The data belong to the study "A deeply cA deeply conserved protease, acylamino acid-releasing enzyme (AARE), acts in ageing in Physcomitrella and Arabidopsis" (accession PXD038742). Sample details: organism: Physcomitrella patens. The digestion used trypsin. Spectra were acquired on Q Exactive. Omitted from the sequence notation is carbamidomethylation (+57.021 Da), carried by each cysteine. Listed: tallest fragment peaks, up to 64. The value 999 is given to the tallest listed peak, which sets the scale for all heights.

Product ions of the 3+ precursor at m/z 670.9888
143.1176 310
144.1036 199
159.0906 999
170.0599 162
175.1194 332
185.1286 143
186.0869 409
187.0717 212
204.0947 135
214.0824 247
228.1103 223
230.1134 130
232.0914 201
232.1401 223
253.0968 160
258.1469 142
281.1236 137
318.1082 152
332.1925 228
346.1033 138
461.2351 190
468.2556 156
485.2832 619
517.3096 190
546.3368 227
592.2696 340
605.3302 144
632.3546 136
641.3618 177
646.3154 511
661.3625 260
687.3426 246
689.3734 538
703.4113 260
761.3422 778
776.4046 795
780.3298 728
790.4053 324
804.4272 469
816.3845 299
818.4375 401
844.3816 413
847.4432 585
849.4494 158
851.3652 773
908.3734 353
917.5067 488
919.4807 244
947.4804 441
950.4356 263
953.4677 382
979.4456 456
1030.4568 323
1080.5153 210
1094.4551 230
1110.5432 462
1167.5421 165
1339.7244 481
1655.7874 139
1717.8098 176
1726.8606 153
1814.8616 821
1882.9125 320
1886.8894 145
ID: LAQKAEYIWM(ox)DGQEGQK
Reliability: 0.99
Share of listed intensity explained: 26%
Neutral mass: 2009.945 Da
Specificity: one end was not made by the enzyme
Explained peaks:
imm. W	159.0906
y7+	761.3422
y6+	646.3154
b8+	917.5067
b7+	804.4272
y8-CH4SO+	844.3816
y8+	908.3734
y9-CH4SO+	1030.4568
y9+	1094.4551
y3+	332.1925
y4+	461.2351
b6+	641.3618
b2+	185.1286
y2-NH3+	258.1469